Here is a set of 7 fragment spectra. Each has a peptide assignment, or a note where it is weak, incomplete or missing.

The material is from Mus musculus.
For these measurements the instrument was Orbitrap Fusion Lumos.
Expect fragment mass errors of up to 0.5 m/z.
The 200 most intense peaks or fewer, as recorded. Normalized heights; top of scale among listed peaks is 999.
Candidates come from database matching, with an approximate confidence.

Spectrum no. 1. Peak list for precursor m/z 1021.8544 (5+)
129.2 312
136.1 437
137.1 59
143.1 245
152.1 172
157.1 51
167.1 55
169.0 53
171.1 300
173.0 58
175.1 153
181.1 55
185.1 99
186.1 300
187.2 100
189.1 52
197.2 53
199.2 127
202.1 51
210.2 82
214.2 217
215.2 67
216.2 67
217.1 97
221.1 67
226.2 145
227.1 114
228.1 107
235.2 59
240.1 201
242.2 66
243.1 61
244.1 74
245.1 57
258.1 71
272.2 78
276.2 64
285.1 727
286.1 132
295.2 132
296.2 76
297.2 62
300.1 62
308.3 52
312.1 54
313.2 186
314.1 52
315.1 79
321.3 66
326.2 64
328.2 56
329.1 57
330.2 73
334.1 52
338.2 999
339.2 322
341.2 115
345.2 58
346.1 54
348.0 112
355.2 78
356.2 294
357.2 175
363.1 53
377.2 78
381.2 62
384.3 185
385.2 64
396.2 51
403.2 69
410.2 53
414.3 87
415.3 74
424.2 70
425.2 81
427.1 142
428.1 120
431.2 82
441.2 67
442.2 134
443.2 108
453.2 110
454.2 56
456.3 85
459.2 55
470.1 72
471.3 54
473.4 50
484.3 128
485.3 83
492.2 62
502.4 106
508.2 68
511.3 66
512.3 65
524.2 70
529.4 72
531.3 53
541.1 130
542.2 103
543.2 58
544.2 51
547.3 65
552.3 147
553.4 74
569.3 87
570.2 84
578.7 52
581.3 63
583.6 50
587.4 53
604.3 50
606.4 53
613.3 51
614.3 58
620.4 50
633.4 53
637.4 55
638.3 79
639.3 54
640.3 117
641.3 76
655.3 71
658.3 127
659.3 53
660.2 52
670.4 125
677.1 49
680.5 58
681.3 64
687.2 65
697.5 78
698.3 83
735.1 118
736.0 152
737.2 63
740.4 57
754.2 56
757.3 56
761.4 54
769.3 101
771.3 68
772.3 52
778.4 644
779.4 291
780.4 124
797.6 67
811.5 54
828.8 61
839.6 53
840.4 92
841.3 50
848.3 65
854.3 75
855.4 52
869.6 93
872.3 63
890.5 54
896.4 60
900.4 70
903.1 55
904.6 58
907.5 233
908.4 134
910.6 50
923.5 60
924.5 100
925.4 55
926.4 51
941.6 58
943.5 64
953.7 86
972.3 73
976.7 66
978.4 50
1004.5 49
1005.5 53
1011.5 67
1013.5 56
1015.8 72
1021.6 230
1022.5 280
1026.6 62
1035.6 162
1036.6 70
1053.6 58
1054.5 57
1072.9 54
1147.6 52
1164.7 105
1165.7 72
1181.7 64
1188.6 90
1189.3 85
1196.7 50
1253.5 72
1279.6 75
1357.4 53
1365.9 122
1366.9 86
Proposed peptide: unknown
Neutral mass: 5104.236 Da

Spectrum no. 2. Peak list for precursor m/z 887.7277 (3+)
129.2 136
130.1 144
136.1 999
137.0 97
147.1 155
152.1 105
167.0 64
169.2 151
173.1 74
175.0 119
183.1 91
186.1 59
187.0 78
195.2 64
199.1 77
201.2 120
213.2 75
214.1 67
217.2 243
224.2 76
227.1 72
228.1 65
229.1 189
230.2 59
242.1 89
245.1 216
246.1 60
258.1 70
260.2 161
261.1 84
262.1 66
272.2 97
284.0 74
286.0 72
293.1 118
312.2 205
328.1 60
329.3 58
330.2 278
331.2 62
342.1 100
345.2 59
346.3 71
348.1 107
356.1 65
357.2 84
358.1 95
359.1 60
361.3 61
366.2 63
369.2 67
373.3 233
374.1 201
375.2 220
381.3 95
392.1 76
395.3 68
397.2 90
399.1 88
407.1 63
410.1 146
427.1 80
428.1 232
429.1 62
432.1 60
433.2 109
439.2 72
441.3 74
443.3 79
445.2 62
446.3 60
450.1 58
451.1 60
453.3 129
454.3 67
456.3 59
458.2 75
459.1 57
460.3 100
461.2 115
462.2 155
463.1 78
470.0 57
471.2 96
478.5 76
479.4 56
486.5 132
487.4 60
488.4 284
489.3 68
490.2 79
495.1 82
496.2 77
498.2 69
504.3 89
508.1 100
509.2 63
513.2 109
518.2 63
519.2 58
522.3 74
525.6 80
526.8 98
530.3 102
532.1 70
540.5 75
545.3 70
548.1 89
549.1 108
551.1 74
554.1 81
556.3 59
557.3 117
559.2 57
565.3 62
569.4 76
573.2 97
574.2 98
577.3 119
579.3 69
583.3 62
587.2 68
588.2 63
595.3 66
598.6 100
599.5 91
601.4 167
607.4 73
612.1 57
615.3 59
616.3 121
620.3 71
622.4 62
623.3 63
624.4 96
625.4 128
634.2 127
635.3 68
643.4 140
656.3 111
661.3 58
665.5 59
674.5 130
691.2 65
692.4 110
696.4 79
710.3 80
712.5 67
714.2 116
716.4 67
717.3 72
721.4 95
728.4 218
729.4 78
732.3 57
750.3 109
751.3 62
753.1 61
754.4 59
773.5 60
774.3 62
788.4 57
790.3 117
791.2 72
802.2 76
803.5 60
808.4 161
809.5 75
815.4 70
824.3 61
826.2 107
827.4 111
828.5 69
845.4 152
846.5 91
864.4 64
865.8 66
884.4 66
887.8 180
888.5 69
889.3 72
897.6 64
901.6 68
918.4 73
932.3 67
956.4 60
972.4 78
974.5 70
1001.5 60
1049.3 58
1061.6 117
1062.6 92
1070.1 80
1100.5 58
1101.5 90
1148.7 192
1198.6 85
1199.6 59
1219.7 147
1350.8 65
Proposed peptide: EGS(+79.97)PGSGSSPFQLMASSEEDIIDLK
Confidence in the match: fair
Runners-up: EGSPGSGSS(+79.97)PFQLMASSEEDIIDLK (speculative)
Source protein: GTPase-activating Rap/Ran-GAP domain-like protein 3 (Garnl3, Q3V0G7) | Neutral mass: 2660.161 Da
Identified fragments, taking the likeliest candidate:
488.4	y_4+
375.2	y_3+
728.4	b_9-H3PO4+
1148.7	y_10+
601.4	y_5+
808.4	b_9-H2O+
260.2	y_2+
147.1	y_1+
845.4	y_7+
169.2	b_2-H2O+
1219.7	y_11+
410.1	b_5-H3PO4+
130.1	y_1-NH3+
634.2	b_7-H2O+
1061.6	y_9+
656.3	b_13++
433.2	b_4-H2O+
826.2	b_9+
508.1	b_5+
1062.6	y_9+ M+1
846.5	y_7+ M+1
1198.6	b_12+
357.2	y_3-H2O+
729.4	b_9-H3PO4+ M+1
809.5	b_9-H2O+ M+1
974.5	y_8+
635.3	b_7-H2O+ M+1
489.3	y_4+ M+1
716.4	y_6+
595.3	b_6+
1350.8	y_12+
451.1	b_4+
1199.6	b_12+ M+1
1100.5	b_12-H3PO4+

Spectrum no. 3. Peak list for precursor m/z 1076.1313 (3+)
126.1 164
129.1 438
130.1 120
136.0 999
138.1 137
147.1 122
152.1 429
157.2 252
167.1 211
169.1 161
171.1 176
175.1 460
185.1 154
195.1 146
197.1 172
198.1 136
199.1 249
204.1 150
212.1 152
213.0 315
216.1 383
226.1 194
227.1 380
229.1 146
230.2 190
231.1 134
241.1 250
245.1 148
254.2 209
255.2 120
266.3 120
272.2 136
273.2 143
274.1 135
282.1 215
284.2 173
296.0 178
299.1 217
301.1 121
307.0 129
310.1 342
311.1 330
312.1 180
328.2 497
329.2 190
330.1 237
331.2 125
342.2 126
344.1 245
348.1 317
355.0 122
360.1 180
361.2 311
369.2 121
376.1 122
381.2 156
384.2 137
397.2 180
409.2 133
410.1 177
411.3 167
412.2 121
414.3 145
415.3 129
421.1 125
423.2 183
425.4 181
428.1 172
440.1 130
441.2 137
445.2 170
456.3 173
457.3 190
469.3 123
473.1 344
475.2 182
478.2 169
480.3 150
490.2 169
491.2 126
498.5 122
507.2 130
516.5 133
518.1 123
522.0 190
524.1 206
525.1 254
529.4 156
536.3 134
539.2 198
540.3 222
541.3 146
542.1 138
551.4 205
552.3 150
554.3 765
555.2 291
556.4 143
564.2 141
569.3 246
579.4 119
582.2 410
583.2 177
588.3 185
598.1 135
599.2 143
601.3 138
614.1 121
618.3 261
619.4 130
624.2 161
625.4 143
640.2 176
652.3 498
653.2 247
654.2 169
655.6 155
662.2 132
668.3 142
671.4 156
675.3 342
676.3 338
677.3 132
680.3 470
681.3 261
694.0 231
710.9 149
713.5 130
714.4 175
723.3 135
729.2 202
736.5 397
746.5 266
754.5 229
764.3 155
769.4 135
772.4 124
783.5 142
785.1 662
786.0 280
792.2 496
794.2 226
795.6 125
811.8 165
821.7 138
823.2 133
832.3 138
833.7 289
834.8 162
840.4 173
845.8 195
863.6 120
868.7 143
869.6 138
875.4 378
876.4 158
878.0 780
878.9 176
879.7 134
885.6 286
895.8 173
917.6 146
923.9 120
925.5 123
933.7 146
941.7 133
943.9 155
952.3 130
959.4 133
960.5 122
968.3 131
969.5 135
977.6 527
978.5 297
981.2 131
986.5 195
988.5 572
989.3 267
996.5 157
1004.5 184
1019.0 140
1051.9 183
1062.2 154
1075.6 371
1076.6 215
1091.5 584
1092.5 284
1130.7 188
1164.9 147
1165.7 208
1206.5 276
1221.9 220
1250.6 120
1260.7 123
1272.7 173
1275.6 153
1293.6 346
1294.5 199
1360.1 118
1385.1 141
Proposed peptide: unidentified
Neutral mass: 3225.372 Da

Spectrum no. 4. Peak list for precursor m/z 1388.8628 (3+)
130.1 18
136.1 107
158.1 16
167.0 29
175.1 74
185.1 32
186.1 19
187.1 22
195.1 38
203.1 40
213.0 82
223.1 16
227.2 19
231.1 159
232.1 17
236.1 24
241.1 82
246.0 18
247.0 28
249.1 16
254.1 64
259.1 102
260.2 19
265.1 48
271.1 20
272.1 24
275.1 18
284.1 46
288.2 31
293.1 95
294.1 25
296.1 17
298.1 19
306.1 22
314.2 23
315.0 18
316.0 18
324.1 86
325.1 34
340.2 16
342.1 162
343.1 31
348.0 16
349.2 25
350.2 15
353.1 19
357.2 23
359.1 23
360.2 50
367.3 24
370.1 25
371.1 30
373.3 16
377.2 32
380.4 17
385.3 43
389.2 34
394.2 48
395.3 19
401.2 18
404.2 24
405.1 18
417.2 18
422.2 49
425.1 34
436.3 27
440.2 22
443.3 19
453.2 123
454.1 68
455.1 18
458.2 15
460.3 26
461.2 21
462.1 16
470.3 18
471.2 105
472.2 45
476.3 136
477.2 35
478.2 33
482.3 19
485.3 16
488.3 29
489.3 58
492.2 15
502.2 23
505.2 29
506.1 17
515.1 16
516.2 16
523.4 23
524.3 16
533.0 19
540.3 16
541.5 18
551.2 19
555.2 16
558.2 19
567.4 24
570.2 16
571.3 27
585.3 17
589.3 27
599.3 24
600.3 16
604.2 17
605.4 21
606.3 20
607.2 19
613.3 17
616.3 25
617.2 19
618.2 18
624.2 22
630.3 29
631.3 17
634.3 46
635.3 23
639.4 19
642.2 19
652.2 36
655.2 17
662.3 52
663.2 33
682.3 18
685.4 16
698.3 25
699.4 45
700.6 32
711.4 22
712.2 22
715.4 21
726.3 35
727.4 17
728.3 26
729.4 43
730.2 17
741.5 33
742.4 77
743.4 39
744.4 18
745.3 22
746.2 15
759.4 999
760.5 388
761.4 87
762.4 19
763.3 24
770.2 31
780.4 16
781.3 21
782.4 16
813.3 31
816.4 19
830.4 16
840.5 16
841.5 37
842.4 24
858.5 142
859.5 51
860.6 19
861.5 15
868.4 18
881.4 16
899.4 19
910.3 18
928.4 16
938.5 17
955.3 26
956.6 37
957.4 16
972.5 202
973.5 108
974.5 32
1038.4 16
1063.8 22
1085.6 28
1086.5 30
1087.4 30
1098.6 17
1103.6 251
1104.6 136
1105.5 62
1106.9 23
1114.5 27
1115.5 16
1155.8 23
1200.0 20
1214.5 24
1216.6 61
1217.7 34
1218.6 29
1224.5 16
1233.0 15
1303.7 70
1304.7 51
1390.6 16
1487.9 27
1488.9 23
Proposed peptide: no peptide assigned
Neutral mass: 4163.567 Da

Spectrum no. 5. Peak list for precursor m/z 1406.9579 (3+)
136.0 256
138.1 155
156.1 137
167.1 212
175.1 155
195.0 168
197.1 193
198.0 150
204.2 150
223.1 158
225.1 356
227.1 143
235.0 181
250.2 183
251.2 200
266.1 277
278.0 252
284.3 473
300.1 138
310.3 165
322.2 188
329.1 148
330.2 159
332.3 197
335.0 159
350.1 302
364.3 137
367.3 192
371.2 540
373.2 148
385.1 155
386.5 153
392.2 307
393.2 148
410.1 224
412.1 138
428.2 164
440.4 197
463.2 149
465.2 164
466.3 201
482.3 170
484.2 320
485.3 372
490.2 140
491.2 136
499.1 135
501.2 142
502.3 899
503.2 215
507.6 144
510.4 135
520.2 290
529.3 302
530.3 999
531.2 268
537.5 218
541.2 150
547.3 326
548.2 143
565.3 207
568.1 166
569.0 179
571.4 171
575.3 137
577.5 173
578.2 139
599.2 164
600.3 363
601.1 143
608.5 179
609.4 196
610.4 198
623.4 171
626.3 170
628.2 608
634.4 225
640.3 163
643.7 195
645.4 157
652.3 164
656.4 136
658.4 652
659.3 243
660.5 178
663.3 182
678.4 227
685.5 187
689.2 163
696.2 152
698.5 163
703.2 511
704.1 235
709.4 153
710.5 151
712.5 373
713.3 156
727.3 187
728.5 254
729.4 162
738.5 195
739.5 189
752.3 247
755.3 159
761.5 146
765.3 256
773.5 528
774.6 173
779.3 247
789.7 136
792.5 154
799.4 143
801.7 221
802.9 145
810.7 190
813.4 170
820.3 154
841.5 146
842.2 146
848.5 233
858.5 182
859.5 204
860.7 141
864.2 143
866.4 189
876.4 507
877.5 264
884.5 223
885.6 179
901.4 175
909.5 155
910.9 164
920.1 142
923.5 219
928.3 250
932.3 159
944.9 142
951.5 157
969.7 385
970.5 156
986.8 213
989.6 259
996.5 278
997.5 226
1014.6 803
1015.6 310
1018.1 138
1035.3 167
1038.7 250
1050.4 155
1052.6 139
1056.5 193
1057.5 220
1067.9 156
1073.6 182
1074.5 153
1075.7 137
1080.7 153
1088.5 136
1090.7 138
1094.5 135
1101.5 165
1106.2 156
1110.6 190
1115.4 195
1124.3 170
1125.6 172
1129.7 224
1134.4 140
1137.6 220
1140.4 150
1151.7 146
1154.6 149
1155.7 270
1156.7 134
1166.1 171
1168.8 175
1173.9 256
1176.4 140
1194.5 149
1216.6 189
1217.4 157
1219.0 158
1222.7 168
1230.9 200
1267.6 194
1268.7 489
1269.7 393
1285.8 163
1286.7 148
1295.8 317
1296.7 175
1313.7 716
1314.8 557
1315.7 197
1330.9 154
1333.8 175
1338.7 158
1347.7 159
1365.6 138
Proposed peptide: no confident match
Neutral mass: 4217.852 Da

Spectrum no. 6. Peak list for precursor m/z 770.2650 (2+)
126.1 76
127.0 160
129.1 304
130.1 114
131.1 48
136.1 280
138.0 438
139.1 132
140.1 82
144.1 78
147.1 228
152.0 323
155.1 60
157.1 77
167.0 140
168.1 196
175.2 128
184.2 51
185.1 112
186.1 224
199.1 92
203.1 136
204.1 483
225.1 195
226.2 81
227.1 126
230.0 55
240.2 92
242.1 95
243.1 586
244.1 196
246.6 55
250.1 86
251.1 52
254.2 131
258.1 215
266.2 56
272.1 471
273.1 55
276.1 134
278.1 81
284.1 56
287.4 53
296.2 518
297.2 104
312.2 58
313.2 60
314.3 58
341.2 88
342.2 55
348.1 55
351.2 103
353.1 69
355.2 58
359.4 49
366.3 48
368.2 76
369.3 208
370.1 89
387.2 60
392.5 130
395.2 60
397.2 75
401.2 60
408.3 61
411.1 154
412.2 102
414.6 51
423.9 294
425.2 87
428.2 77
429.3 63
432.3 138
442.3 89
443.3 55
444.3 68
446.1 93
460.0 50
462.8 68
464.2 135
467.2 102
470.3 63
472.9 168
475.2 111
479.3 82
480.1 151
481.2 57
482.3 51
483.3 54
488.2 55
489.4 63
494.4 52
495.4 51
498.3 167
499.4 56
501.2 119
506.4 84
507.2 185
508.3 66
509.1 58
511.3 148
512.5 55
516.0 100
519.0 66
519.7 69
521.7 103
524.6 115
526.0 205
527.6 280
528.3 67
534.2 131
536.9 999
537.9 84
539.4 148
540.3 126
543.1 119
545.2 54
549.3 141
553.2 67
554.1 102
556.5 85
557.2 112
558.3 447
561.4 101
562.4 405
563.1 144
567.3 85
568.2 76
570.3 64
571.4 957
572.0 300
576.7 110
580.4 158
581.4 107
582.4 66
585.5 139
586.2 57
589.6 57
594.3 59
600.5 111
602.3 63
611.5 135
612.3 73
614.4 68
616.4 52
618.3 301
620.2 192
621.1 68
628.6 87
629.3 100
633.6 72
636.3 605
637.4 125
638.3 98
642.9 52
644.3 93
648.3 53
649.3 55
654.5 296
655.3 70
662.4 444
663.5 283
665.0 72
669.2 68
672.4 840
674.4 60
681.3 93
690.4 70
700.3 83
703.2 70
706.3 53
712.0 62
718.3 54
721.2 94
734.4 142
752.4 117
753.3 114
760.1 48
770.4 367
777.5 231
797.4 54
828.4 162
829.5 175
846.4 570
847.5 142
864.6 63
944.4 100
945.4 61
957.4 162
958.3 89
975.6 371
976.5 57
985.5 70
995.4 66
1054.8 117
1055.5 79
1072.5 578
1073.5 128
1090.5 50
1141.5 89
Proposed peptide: SDS(+79.97)PES(+79.97)DTEREK
Confidence in the match: good
Modified residues: phosphorylation on S3 and phosphorylation on S6 | Mass error: -1.3 ppm | Intensity explained: 17% | Source protein: Pre-mRNA-processing factor 40 homolog A (Prpf40a, Q9R1C7) | Neutral mass: 1538.515 Da
Identified fragments:
1072.5	y_9-H3PO4+
846.4	y_7-H3PO4+
272.1	b_3-H3PO4+
662.4	y_5+
975.6	y_8-H3PO4+
129.1	y_1-H2O+
777.5	y_6+
147.1	y_1+
369.3	b_4-H3PO4+
498.3	b_5-H3PO4+
847.5	y_7-H3PO4+ M+1
432.3	y_3+
203.1	b_2+
276.1	y_2+
175.2	a_2+
185.1	b_2-H2O+
467.2	b_4+
561.4	y_4+
944.4	y_7+
945.4	y_7+ M+1
976.5	y_8-H3PO4+ M+1
499.4	b_5-H3PO4+ M+1

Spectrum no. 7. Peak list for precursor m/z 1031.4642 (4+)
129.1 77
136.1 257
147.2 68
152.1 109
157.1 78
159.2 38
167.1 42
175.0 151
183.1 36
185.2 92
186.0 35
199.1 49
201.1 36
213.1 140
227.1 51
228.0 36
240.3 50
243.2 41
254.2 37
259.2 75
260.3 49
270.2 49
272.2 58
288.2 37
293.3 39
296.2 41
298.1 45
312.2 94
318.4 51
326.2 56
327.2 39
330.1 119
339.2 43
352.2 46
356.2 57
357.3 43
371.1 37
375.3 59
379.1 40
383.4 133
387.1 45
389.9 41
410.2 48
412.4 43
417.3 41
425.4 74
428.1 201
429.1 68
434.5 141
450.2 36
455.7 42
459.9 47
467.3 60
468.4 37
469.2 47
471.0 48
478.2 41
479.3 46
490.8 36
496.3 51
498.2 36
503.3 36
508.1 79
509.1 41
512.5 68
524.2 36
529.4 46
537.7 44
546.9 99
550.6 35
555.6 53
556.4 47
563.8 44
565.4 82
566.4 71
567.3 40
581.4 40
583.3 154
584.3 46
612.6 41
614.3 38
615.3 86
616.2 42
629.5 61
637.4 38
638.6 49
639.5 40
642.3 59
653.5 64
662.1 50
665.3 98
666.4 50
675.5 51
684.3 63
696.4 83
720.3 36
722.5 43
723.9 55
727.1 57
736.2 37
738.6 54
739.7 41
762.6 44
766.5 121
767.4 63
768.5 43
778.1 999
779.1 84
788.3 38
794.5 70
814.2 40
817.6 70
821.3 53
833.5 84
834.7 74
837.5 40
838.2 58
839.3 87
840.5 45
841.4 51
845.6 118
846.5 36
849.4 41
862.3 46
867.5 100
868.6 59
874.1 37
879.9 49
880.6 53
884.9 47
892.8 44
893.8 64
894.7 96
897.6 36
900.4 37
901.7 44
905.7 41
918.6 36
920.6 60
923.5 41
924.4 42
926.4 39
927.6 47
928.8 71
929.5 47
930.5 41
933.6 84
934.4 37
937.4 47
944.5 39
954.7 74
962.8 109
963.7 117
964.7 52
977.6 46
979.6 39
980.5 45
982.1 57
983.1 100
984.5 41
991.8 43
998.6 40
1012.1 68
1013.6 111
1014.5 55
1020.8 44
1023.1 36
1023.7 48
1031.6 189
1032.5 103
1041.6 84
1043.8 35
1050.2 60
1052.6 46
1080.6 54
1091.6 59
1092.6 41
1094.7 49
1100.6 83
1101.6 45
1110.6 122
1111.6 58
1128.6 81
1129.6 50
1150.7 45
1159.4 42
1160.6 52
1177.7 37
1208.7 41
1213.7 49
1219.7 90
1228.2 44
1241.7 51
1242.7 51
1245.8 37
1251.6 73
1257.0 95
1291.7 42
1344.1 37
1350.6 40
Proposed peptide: RPPSQSLTSSSLSSPDIFDS(+79.97)PS(+79.97)PEEDKEEHISLAHR
Confidence in the match: tentative
Runners-up: RPPSQSLTSSSLSS(+79.97)PDIFDSPS(+79.97)PEEDKEEHISLAHR (speculative); RPPSQSLTSSSLSS(+79.97)PDIFDS(+79.97)PSPEEDKEEHISLAHR (speculative)
Source protein: SH3 domain-containing kinase-binding protein 1 (Sh3kbp1, Q8R550) | Neutral mass: 4121.828 Da
Identified fragments, taking the likeliest candidate:
583.3	y_5+
175.0	y_1+
434.5	b_8++
383.4	y_3+
1110.6	b_11-H2O+ or b_30-H3PO4+++
766.5	b_7+
845.6	y_14++
1013.6	a_10+
867.5	b_8+
1257.0	y_21-H3PO4++ or b_23-H2O++
312.2	y_2+
1219.7	y_10+
1041.6	b_10+
833.5	y_7+
1100.6	a_11+
696.4	y_6+
1128.6	b_11+
767.4	b_7+ M+1
868.6	b_8+ M+1
1091.6	y_9+
496.3	y_4+
1241.7	b_12+
1129.6	b_11+ M+1
584.3	y_5+ M+1
1092.6	y_9+ M+1
254.2	b_2+